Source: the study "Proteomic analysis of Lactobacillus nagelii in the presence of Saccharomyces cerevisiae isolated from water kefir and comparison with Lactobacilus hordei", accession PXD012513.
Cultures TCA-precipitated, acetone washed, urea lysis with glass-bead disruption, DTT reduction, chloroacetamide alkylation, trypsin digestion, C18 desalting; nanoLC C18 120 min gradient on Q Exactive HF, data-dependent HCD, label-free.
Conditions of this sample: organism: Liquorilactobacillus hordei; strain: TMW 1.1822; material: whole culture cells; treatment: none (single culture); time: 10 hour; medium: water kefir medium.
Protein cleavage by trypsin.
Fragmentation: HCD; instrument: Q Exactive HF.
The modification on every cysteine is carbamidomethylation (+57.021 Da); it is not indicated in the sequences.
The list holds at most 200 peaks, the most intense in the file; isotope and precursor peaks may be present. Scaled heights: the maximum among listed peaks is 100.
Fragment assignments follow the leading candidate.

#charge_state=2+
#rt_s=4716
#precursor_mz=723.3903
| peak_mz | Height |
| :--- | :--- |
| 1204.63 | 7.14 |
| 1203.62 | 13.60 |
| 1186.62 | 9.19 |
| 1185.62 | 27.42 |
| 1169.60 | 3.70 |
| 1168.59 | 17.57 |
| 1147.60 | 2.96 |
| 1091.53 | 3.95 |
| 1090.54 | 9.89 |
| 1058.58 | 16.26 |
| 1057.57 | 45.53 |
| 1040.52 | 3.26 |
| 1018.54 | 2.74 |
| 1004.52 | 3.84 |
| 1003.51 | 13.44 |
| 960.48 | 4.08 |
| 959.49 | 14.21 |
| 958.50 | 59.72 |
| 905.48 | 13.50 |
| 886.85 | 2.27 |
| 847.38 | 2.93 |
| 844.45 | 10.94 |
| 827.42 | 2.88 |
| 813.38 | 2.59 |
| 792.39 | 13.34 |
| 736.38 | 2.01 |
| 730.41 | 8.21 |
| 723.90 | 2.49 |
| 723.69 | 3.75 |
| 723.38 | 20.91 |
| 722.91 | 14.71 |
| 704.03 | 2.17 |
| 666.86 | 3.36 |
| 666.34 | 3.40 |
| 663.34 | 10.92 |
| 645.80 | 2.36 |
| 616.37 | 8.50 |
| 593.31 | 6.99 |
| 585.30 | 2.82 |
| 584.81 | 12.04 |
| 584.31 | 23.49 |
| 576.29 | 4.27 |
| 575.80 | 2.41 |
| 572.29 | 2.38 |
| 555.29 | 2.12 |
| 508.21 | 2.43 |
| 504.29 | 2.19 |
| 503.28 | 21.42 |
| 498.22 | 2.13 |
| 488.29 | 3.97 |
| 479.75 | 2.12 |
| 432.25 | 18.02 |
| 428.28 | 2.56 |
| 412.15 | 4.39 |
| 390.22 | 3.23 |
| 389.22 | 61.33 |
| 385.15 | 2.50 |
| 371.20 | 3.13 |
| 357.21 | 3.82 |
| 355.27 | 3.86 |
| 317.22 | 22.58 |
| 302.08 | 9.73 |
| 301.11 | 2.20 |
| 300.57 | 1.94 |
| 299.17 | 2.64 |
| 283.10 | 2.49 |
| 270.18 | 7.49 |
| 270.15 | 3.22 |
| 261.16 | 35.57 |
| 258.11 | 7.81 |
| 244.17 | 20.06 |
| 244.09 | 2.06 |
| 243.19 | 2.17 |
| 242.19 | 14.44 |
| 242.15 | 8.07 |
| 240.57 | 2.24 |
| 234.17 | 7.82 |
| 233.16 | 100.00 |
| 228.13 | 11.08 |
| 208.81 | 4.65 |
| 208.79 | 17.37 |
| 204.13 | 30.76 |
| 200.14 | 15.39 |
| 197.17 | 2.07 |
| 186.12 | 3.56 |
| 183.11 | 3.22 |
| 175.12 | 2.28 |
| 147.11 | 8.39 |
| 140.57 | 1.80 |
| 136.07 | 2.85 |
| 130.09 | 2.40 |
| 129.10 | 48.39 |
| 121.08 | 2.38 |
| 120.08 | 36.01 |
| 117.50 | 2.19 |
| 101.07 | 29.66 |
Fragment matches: 147.11 = y1 +K, 204.13 = y2 +G, 317.22 = y3 +L, 432.25 = y4 +D, 503.28 = y5 +A, 616.37 = y6 +L, 730.41 = y7 +N, 844.45 = y8 +N, 958.50 = y9 +N, 479.75 = y9^2, 1057.57 = y10 +V, 1185.62 = y11 +Q, 593.31 = y11^2, 261.16 = b2 +FI, 389.22 = b3 +Q, 488.29 = b4 +V, 129.10 = y1-18, 130.09 = y1-17, 186.12 = y2-18, 827.42 = y8-17, 1168.59 = y11-17, 371.20 = b3-18, 585.30 = b5-17, 233.16 = a2, 200.14 = internal QV-28, 228.13 = internal QV, 242.15 = internal IQ, 299.17 = internal NLA, 101.07 = imm(Q), 120.08 = imm(F), 121.08 = imm(F) iso1, 234.17 = a2 iso1, 390.22 = b3 iso1, 504.29 = y5 iso1, 959.49 = y9 iso1, 1058.58 = y10 iso1, 1169.60 = y11-17 iso1, 1186.62 = y11 iso1
Match: FIQVNNNLADLGK
Estimated confidence: very strong
PTMs: none; Formula: C64H104N18O20; Monoisotopic mass: 1444.7674 Da; Share of listed intensity explained: 67%; Observed mass: 1444.766 Da; Order taken from the database: F1-I2
Probably mixed in: EGNELIEPLYDR (2+), giving 175.12 = y1, 301.11 = b3, 663.34 = y5, 792.39 = y6, 905.48 = y7, 1147.60 = y9